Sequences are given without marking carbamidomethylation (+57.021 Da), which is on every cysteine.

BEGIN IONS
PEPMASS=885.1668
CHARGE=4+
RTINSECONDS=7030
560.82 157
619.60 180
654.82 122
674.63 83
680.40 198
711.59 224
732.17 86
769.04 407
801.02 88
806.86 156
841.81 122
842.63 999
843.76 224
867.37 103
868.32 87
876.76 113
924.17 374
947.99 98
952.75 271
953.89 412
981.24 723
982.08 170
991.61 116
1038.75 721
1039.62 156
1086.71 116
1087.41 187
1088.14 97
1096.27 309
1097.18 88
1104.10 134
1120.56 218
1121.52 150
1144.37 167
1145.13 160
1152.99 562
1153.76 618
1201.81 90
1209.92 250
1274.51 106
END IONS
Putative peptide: LDEK(+8.01)GEPTLELNDDGGYFDLAPTDLGENCR(+10.01)R(+10.01)
P(correct): 99%
Cleavages seen: 13 of 30
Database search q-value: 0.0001
Precursor neutral mass: 3536.638 Da
Fragment matches: 560.82 is b10^2+ | 619.60 is y10^2+ | 674.63 is b12^2+ | 680.40 is b6 | 711.59 is y12^2+ | 732.17 is b13^2+ | 769.04 is y13^2+ or y20^3+ | 806.86 is y21^3+ | 842.63 is y14^2+ | 924.17 is y15^2+ | 952.75 is y16^2+ | 953.89 is y25^3+ | 981.24 is y17^2+ | 991.61 is b9 | 1038.75 is y18^2+ | 1096.27 is y19^2+ | 1104.10 is y29^3+ | 1120.56 is b10 | 1121.52 is b10 isotope | 1152.99 is y20^2+ | 1209.92 is y21^2+ | 1274.51 is y22^2+

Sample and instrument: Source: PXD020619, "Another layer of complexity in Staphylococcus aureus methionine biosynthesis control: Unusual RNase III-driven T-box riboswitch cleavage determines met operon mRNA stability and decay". The origin of the sample is Staphylococcus aureus subsp. aureus str. Newman. Digested with trypsin. Fragmentation: CID. Fragments were measured at unit resolution, so match them within 0.5 m/z.